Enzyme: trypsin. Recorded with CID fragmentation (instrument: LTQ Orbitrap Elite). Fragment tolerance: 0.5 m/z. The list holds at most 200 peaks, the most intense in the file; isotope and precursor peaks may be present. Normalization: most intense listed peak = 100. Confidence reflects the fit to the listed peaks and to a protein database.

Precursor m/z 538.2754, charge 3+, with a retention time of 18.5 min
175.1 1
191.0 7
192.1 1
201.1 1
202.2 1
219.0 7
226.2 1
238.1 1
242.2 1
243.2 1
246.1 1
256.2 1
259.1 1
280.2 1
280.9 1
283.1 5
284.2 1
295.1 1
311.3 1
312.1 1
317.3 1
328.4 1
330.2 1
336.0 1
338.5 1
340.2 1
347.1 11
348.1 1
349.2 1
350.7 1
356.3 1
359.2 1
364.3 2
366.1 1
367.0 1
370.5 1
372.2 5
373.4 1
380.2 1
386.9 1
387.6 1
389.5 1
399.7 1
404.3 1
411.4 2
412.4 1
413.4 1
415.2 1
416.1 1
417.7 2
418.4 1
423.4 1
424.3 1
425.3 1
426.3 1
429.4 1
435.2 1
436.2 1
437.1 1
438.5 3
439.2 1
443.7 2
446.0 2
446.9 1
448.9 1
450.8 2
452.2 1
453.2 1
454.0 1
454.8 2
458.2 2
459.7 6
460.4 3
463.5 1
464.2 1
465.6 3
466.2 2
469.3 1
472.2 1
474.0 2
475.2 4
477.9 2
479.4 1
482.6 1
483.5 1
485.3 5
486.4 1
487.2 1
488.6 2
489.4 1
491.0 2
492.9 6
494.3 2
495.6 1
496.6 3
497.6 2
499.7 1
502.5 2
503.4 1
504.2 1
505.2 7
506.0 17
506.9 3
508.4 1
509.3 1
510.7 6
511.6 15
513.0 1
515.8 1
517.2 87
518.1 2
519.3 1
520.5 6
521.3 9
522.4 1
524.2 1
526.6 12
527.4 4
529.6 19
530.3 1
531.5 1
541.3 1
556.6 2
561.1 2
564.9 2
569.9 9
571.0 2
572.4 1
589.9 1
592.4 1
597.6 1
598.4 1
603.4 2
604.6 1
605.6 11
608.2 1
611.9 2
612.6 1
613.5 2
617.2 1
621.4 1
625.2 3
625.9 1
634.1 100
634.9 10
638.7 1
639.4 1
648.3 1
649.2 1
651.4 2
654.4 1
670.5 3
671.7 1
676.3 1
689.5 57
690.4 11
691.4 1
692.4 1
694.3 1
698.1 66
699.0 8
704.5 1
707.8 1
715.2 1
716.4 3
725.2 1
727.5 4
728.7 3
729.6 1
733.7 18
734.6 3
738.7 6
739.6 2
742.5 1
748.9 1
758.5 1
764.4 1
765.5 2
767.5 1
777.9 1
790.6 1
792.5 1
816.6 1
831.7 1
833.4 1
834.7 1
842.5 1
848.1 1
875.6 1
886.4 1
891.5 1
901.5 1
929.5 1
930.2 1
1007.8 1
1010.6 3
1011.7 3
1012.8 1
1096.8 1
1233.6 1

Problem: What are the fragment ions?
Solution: y4 372.2, y5 485.3, y6 613.5, y7 670.5, y8 727.5, y8(2+) 364.3, y11 1010.6, y11(2+) 506.0, y12(2+) 569.9, y13(2+) 605.6, y14(2+) 634.1, y15(2+) 698.1, b2 219.0, b3 347.1, b5 475.2, b6 603.4, a2 191.0, y16(2+) or b16(2+) 733.7, y4 13C 373.4, y5 13C 486.4

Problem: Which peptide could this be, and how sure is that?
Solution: {"M[+15.9949]AQGAKPGEGGQLPGAK": "99%"}

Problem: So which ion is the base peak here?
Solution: Identity of m/z 634.1: y14(2+) - the last 14 residues (GAKPGEGGQLPGAK), charge 2+.